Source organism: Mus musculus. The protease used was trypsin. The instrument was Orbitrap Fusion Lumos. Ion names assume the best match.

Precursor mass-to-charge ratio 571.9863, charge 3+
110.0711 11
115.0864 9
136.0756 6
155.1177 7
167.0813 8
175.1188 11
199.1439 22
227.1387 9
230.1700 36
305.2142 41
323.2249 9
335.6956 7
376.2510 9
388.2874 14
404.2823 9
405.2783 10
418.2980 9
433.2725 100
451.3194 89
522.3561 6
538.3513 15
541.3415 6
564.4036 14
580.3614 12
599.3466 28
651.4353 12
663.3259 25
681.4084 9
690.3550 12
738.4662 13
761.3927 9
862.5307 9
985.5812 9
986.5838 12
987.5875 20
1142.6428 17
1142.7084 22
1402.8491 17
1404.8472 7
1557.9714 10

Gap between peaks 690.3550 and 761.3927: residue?
Subtraction gives 71.0377, which matches the residue mass of alanine (A) (71.0371).

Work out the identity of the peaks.
451.3194 [y1 +K(tmtpro)], 564.4036 [y2 +L], 651.4353 [y3 +S], 738.4662 [y4 +S], 433.2725 [b1 +(tmtpro)-Q], 690.3550 [b3 +PC(cam)], 761.3927 [b4 +A], 405.2783 [a1], 305.2142 [whole tag]

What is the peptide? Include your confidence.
{"(tmtpro)-QPC(cam)ASQSSLK(tmtpro)": "99%"}

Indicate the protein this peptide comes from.
Regulator of nonsense transcripts 1 (Upf1, Q9EPU0), residues 206 to 215.

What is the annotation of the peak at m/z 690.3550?
Identity of m/z 690.3550: b3 - the first 3 residues (QPC), charge 1+.

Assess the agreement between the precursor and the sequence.
Against the calculated m/z of 571.9865, the error is -0.3 ppm.